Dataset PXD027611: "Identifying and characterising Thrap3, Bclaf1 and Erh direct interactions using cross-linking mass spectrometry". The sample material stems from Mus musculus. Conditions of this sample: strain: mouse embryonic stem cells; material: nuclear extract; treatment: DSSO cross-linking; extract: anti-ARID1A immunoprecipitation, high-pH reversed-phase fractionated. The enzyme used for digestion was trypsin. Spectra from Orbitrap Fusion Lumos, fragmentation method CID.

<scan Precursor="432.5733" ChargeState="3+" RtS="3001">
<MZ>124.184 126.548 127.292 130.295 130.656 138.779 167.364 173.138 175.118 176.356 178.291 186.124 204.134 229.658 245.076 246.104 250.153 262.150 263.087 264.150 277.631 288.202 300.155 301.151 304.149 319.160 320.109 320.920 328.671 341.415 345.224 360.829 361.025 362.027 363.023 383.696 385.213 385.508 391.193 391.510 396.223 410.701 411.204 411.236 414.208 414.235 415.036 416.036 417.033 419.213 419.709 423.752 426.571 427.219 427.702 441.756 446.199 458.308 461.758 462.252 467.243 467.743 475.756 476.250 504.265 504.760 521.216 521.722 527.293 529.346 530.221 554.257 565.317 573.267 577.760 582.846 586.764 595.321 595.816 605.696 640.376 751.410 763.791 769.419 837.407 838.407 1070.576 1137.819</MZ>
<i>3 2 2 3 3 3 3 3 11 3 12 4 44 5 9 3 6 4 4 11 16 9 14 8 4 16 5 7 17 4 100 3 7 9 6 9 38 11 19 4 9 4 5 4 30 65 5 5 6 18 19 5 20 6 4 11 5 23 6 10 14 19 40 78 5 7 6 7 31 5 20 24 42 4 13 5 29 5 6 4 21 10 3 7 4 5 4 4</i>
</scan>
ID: RQELEQ(-17.03)ALGIR 90%
Formula: C55H94N18O18 | Monoisotopic mass: 1294.6993 Da | Matched intensity: 42% | Bonds covered: 8 of 10 | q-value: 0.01 | Protein: SWI/SNF-related matrix-associated actin-dependent regulator of chromatin subfamily D member 1 (Smarcd1, Q61466) | Protein positions: 503-513 | Species: Mus musculus | Measured neutral mass: 1294.698 Da | Stretches of unproven order: R1-E3
Assignments:
y1 175.12
y4(2+) 229.66
b4(2+) 264.15
y2 288.20
b5(2+) 328.67
y3 345.22
y7(2+) 385.21
b7-H2O(2+) 410.70
b3 414.21
b7(2+) 419.71
p-H2O(3+) 426.57
y8(2+) 441.76
y4 458.31
b8-H2O(2+) 467.24
b8(2+) 476.25
b9(2+) 504.76
b4 527.29
y5 529.35
y6 640.38
y7-H2O 751.41
y7 769.42
b7 838.41